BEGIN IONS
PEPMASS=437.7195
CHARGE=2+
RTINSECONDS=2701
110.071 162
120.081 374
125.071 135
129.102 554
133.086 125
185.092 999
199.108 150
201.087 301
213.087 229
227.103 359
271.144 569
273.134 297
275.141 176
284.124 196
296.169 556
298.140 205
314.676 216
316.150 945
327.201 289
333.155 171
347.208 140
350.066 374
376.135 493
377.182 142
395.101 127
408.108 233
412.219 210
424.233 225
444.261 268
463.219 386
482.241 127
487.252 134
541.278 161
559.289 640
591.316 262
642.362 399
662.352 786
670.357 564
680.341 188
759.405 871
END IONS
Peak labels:
316.150 y3 +PEA
463.219 y4 +F
591.316 y5 +K
662.352 y6 +A
759.405 y7 +P
213.087 b2 +DP
284.124 b3 +A
412.219 b4 +K
559.289 b5 +F
201.087 y2-H2O
298.140 y3-H2O
541.278 b5-H2O
271.144 b5-H2O++
185.092 a2
199.108 internal-PE-CO
227.103 internal-PE
347.208 internal-AKF
444.261 internal-PAKF
670.357 internal-PAKFPE
120.081 immonium F
Suggested sequence: DPAKFPEA (near certain)
Modifications: none
Precursor error: +1.4 ppm
Organism: Homo sapiens
Neutral mass: 873.424 Da

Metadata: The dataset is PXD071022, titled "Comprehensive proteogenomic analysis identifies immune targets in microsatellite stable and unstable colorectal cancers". The sample was taken from Homo sapiens. Experimental condition: material: primary tumor tissue (colon); clinical group: colorectal adenocarcinoma; extract: HLA class I peptides (W6/32 immunoprecipitation). Sample preparation did not include digestion with a protease. Which instrument? Orbitrap Ascend.